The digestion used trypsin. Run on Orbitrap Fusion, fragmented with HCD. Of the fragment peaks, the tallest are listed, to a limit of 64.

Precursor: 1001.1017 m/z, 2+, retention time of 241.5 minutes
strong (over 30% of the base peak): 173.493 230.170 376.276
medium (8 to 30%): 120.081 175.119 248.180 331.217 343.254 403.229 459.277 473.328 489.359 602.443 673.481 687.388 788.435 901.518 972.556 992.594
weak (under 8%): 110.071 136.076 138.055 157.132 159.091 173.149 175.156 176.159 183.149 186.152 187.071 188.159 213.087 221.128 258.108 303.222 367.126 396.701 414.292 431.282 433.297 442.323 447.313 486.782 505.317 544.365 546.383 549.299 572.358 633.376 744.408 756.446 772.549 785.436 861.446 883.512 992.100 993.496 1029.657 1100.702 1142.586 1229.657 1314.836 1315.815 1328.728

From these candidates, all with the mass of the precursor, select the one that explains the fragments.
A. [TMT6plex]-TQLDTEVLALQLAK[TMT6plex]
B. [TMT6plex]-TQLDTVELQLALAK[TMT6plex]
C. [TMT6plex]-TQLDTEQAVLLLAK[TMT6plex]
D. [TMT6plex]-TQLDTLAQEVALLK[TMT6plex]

Option D: [TMT6plex]-TQLDTLAQEVALLK[TMT6plex]. Matched b and y fragment ions: 8 for A, 8 for B, 10 for C and 15 for D.

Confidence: 99%
Peak labels: 230.170 (cleaved tag), 258.108 (internal QE), 303.222 (a(1)), 331.217 (b(1)), 376.276 (y(1)), 431.282 (a(2)), 459.277 (b(2)), 489.359 (y(2)), 544.365 (a(3)), 572.358 (b(3)), 602.443 (y(3)), 673.481 (y(4)), 687.388 (b(4)), 772.549 (y(5)), 788.435 (b(5)), 883.512 (b(6)-18), 901.518 (b(6)), 972.556 (b(7)), 992.100 (precursor-18^2), 992.594 (precursor-17^2), 1029.657 (y(7)), 1229.657 (b(9)), 1328.728 (b(10))